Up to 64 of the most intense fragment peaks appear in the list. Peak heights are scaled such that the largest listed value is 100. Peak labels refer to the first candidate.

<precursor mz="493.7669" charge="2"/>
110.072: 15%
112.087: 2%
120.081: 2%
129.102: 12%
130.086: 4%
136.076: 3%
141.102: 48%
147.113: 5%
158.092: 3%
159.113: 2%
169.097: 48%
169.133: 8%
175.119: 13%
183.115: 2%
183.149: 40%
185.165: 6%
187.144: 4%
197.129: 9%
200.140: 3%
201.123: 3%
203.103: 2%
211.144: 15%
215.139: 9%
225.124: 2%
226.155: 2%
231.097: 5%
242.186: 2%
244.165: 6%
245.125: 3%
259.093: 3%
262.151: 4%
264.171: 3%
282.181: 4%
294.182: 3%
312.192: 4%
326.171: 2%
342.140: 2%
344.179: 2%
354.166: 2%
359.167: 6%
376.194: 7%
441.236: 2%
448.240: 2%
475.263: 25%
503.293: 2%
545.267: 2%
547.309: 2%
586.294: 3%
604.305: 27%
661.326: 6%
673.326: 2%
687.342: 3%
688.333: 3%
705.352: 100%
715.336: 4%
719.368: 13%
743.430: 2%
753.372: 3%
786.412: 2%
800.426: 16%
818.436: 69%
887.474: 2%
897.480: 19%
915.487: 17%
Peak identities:
705.35  y6
818.44  y7
169.10  b2
141.10  a2
183.15  PL-CO internal
604.31  y5
475.26  y4
897.48  y8-H2O
915.49  y8
800.43  y7-H2O
211.14  PL internal
175.12  y1
215.14  LT internal
197.13  LT-H2O internal
376.19  y3
359.17  y3-NH3
231.10  TE internal
187.14  LT-CO internal
262.15  y2
312.19  PLT internal
282.18  b3
687.34  y6-H2O
158.09  y1-NH3
245.13  y2-NH3
264.17  b3-H2O
586.29  y5-H2O
294.18  PLT-H2O internal
441.24  PLTE internal
112.09  R-NH3 immonium
203.10  TE-CO internal
344.18  y6-H2O²⁺
Best match: APLTEVNSR
Match confidence: high
Monoisotopic mass: 985.5193 Da
Explained intensity: 80%
Bonds covered: 8 of 8

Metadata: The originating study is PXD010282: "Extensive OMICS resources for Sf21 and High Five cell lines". Species listed for the study: Spodoptera frugiperda and Trichoplusia ni. Sample details: strain: Sf21; material: cells; extract: tryptic peptides, high pH reversed-phase prefractionated; method: MaxQuant Andromeda peak list, HCD FTMS. Enzymatic digestion was performed using trypsin. These are deconvoluted peaks, so an ion of higher charge, the precursor included, can appear at its 1+ m/z.